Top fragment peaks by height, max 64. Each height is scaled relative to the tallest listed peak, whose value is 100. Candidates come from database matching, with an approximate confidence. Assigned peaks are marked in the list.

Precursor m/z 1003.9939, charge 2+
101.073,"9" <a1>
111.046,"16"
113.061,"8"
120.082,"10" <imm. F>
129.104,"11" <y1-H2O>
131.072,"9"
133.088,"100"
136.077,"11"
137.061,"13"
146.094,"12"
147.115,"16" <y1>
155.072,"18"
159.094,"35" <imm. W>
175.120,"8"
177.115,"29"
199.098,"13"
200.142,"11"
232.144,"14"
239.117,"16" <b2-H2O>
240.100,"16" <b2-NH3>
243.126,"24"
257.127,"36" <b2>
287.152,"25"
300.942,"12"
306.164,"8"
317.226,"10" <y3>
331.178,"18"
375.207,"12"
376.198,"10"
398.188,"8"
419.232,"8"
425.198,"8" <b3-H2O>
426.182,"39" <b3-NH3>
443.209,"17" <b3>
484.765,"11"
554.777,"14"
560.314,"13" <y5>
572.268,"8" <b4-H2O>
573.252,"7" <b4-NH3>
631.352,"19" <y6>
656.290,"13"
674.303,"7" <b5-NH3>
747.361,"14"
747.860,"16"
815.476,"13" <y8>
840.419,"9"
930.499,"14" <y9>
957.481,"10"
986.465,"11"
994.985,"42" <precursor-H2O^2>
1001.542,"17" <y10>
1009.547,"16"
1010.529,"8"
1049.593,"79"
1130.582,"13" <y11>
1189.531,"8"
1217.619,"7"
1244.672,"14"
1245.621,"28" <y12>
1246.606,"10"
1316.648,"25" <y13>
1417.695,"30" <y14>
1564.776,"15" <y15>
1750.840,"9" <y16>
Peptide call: QQWFTADEADALANEGLK
Confidence in the match: moderate
Alternative assignments: n/a
Measured neutral mass: 2005.973 Da

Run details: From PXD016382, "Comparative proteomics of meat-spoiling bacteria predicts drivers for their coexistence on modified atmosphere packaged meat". The sample: material: bacterial cells; medium: meat simulation medium; time: exponential growth phase. The protease used was trypsin. Acquisition details: instrument Q Exactive HF-X, fragmentation HCD.